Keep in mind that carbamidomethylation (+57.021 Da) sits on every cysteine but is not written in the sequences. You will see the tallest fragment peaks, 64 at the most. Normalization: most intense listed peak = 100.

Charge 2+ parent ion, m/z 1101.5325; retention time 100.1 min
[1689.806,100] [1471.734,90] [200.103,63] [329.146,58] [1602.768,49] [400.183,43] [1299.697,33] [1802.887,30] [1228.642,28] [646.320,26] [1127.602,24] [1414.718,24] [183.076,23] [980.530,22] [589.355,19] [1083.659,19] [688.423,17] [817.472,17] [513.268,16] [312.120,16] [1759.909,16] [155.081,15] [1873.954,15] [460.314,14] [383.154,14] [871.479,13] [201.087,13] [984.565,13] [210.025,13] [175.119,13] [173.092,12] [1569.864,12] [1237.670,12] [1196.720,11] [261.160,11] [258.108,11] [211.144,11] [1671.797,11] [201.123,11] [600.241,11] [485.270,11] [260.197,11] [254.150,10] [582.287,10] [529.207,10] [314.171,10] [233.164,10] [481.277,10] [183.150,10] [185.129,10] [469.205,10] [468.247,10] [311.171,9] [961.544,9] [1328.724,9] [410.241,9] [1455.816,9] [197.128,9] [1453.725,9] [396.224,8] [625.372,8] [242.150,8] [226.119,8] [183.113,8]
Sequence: AQEALSMGN(deam)ATFYEVESILK 99%
Molecular formula: C97H152N22O34S | Theoretical neutral mass: 2201.0562 Da | Explained intensity: 71% | Backbone bonds with an ion: 16 of 19 | Protein match: Laminin subunit gamma-2 (LAMC2, Q13753) | Location: 934-953 | Taxon: Homo sapiens | Measured neutral mass: 2201.050 Da | Stretches of unproven order: A1-Q2, S17-I18, L19-K20
Explained peaks: y15 = 1689.806 | y13 = 1471.734 | b2 = 200.103 | b3 = 329.146 | y14 = 1602.768 | b4 = 400.183 | y11 = 1299.697 | y16 = 1802.887 | y10 = 1228.642 | y9 = 1127.602 | y12 = 1414.718 | b2-NH3 = 183.076 | y8 = 980.530 | y5 = 589.355 | y6 = 688.423 | y7 = 817.472 | b5 = 513.268 | b3-NH3 = 312.120 | int(AT-H2O) = 155.081 | y4 = 460.314 | b4-NH3 = 383.154 | int(EA) = 201.087 | int(AT) = 173.092 | int(QE) = 258.108 | y15-H2O = 1671.797 | int(LS) = 201.123 | a5 = 485.270 | y2 = 260.197 | b6-H2O = 582.287 | int(EAL) = 314.171 | int(AL) = 185.129 | y13-H2O = 1453.725 | int(LS-H2O) = 183.113

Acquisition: Taxonomy: Homo sapiens. The sample: material: lung tissue; clinical group: adjacent non-malignant lung tissue; method: nanoLC-MS/MS, Q Exactive Plus, data-dependent, label-free. Peptides were generated by digestion with trypsin. The spectra were recorded with HCD fragmentation.